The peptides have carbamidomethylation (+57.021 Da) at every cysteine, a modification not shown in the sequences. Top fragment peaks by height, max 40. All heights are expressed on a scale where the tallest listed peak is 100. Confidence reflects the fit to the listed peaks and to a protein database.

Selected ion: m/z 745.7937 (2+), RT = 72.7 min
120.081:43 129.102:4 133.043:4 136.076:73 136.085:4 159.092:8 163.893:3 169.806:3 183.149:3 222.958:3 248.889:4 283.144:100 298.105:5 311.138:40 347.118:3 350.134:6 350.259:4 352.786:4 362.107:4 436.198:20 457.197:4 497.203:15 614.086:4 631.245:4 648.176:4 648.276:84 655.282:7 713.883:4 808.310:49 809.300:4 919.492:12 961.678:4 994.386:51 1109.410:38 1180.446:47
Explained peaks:
283.144 a2
648.276 y5
136.076 imm. Y
994.386 y7
808.310 y6
1180.446 y9
120.081 imm. F
311.138 b2
1109.410 y8
436.198 y3
497.203 b4
159.092 imm. W
350.134 YAD internal
631.245 y5-NH3
133.043 imm. C(cam)
347.118 WC internal
Peptide matches:
- FYADWCPDCTR, probability 0.99
Elemental formula: C65H87N17O20S2 | Calculated monoisotopic mass: 1489.5755 Da | Intensity explained: 87% | Bonds covered: 6 of 10 | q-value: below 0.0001 | Taxon: Bacillus subtilis | Observed mass: 1489.573 Da | Order not shown by the fragments: F1-Y2, P7-D8, C9-R11

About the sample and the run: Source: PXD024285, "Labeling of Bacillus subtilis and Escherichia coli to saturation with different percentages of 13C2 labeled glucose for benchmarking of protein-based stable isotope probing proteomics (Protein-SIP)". The study's record names Escherichia coli and Bacillus subtilis subsp. subtilis 6051-HGW. The sample: strain: ATCC 6051; material: cells; medium: Bacillus minimal medium with glucose; treatment: glucose-2-13C labeling; dose: 0% 13C2 glucose (natural abundance). Protein cleavage by trypsin. The measurements used Q Exactive Plus as the mass spectrometer and HCD for fragmentation.